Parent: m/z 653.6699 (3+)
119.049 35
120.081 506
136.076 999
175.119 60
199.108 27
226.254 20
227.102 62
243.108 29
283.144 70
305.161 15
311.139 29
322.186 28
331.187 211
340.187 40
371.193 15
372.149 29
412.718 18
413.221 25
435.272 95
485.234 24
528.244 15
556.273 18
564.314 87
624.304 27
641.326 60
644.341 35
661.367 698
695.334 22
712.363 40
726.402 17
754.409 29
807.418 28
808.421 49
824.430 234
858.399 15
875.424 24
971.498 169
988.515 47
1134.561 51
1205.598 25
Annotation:
y1: 175.119
y2: 322.186
y3: 435.272
y4: 564.314
y5: 661.367
y5^2: 331.187
y6: 824.430
y6^2: 412.718
y7: 971.498
y8: 1134.561
y9: 1205.598
b6: 641.326
b7: 754.409
b9: 988.515
y2-NH3: 305.161
y5-NH3: 644.341
b6-NH3: 624.304
b8-NH3: 808.421
int(PE-CO): 199.108
int(PE): 227.102
int(NQ): 243.108
int(YF-CO): 283.144
int(YF): 311.139
int(PEL): 340.187
int(QEL): 371.193
int(NQE): 372.149
int(NQEL): 485.234
imm F: 120.081
imm Y: 136.076
Peptide call: IGVNQELAYFYPELFR - 99%
Chemical formula: C94H135N21O25 | Calculated mass: 1957.9938 Da | Intensity explained: 94% | Backbone bonds with an ion: 10 of 15 | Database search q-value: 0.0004 | From protein: Alpha-S1-casein (CSN1S1, P02662) | Location: 151-166 | Species: Bos taurus | Precursor neutral mass: 1957.988 Da

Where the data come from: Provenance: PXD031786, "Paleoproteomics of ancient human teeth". Source organism: Homo sapiens. Sample conditions: material: ancient tooth. Digestion: trypsin. MS used: Orbitrap Exploris 480.